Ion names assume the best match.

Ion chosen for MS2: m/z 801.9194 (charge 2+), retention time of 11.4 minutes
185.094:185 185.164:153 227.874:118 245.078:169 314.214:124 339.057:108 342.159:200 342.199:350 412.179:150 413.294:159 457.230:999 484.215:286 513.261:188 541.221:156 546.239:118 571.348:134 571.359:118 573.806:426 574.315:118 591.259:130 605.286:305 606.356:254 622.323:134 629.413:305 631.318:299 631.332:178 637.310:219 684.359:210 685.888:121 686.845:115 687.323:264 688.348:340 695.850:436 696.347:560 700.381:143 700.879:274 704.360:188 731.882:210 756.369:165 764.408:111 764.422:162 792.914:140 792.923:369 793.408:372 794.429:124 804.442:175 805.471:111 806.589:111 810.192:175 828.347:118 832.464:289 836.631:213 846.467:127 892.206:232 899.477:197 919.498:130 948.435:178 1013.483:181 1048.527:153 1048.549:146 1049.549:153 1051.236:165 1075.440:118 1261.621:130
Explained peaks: 605.286 -> y6, 704.360 -> y7, 832.464 -> y8, 919.498 -> y9, 573.806 -> y11^2+, 1261.621 -> y12, 631.318 -> y12^2+, 695.850 -> y13^2+, 342.199 -> b3, 457.230 -> b4, 684.359 -> b6, 899.477 -> b8, 764.408 -> b14^2+, 687.323 -> y7-NH3, 622.323 -> y12-H2O^2+, 686.845 -> y13-H2O^2+, 185.164 -> a2, 792.914 -> precursor-H2O^2+, 793.408 -> precursor-NH3^2+, 696.347 -> y13^2+ isotope
Sequence: LVEDVQSKVKGNTEG - secure, 99%
Mods: none
Elemental formula: C67H115N19O26
Precursor error: -1.1 ppm
Matched intensity: 43%
Backbone bonds with an ion: 8 of 14
Protein: Apolipoprotein A-IV (Apoa4, P06728)
Location: 270-284
Taxon: Mus musculus
Neutral mass: 1601.824 Da

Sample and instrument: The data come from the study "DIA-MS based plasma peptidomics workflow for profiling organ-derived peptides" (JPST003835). The sample comes from Mus musculus. Recorded for this sample: material: plasma; extract: endogenous peptide extract. Was there a digestion step? No, the peptides were measured without protease treatment. Which instrument? timsTOF HT.